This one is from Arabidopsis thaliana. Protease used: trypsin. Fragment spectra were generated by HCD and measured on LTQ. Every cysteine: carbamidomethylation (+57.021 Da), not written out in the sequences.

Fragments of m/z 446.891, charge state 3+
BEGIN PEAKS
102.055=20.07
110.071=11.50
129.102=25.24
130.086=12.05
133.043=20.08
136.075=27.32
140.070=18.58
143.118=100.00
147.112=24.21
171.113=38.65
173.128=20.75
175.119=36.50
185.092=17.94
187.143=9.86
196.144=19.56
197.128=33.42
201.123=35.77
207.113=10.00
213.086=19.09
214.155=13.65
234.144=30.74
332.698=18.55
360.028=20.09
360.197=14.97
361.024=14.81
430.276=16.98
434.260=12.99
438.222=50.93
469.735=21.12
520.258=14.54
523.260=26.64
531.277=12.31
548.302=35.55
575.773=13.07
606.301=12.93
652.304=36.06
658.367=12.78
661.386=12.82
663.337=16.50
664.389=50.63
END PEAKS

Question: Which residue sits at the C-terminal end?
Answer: Arginine, written R.

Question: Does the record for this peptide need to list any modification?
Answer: Negative.

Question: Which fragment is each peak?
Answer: 102.055 = immonium E, 110.071 = immonium H, 133.043 = immonium C(cam), 143.118 = a2, 171.113 = b2, 175.119 = y1, 332.698 = y6^2, 430.276 = y4, 469.735 = y9^2, 520.258 = y10^2, 575.773 = y11-H2O^2, 664.389 = y6

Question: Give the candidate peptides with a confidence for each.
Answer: AVETGGCPHAAIR, firm

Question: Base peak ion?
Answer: m/z 143.118 is due to a2, that is, the first 2 residues (AV), charge 1+, minus CO.